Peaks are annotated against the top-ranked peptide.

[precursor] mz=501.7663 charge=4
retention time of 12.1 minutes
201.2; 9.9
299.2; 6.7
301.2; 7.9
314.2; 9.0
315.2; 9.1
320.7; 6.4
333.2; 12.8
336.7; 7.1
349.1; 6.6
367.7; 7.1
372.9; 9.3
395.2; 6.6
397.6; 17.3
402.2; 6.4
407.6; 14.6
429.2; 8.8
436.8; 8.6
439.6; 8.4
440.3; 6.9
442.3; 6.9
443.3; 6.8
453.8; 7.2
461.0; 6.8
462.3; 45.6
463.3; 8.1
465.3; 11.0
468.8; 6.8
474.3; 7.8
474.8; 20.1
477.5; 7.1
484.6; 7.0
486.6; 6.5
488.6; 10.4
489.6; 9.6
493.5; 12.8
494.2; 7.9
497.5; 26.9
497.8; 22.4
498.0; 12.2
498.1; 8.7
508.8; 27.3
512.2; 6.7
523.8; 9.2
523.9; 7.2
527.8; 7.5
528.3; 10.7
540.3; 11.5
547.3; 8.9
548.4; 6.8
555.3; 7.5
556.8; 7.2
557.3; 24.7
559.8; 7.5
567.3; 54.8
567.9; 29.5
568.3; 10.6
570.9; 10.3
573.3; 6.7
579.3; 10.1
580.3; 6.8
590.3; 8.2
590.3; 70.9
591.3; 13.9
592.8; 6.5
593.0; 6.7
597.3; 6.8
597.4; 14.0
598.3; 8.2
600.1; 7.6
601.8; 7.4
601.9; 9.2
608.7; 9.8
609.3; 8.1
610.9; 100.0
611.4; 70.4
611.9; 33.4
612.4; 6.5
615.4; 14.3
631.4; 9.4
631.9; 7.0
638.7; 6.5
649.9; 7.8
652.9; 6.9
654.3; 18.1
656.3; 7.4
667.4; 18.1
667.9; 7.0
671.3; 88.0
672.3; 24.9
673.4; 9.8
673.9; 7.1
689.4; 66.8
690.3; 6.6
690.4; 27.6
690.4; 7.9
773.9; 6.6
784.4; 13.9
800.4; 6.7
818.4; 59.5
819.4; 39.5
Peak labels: 610.9 [y10^2], 671.3 [b6], 567.3 [y9^2], 497.5 [precursor-18^4], 672.3 [b6+i], 557.3 [b5], 654.3 [b6-17], 667.4 [y11^2], 784.4 [b7], 333.2 [y2], 540.3 [b5-17], 523.8 [y8^2], 315.2 [y2-18], 314.2 [b3], 442.3 [b4]
Peptide matches:
1) KQGQDNLSSVKETQKKW - 0.99
Mods: none; Formula: C86H142N26O29; Precursor mass error: -3.7 ppm; Share of listed intensity explained: 28%; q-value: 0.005; Protein match: Endoplasmic reticulum resident protein 29 (ERP29, P30040); Protein positions: 182-198; Species: Homo sapiens; Observed mass: 2003.036 Da; Residues whose order the peaks leave open: K1-G3, V10-K15, K16-W17

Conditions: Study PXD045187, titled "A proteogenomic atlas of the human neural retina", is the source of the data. Material from Homo sapiens was analysed. The sample: material: neural retina; clinical group: healthy (no visual impairment). Enzyme used for proteolysis: chymotrypsin. The instrument used was timsTOF Pro 2. Fragment tolerance: 0.5 m/z.